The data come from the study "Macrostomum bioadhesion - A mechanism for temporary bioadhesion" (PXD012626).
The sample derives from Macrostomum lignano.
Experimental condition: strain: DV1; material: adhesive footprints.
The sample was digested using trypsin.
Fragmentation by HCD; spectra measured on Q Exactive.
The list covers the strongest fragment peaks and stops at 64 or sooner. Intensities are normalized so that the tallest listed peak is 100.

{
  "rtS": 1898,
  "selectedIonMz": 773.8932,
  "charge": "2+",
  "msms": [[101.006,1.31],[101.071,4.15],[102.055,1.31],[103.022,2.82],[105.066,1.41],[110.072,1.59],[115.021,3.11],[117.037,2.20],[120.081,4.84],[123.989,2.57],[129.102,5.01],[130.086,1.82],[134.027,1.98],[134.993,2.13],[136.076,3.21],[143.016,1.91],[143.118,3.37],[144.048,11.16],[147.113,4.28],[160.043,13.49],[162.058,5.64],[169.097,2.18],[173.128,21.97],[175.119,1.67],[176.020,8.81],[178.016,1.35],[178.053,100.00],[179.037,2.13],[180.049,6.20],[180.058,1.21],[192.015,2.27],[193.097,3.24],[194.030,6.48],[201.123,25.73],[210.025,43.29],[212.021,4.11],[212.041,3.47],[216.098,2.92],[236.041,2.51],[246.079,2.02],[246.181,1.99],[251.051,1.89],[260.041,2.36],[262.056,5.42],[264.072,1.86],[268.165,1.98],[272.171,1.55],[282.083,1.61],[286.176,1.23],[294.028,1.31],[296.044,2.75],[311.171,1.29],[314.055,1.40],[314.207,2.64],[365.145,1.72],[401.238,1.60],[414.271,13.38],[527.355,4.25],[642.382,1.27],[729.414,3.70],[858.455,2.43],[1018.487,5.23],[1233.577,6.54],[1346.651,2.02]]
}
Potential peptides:
#1 TVISQC[+57.0215]ESDLPAVK: 0.99
PTMs: carbamidomethylation on C6
Molecular formula: C65H111N17O24S
Monoisotopic mass: 1545.7709 Da
Error: +0.6 ppm
Matched intensity: 28%
Order taken from the database: T1-V2, P11-A12
Annotated peaks: y1 147.113 | y2 246.181 | y4 414.271 | y5 527.355 | y6 642.382 | y7 729.414 | y8 858.455 | y9 1018.487 | y11 1233.577 | y12 1346.651 | b2 201.123 | b3 314.207 | b4 401.238 | y1-H2O 129.102 | y1-NH3 130.086 | a2 173.128 | internal-PAV 268.165 | Q immonium 101.071 | E immonium 102.055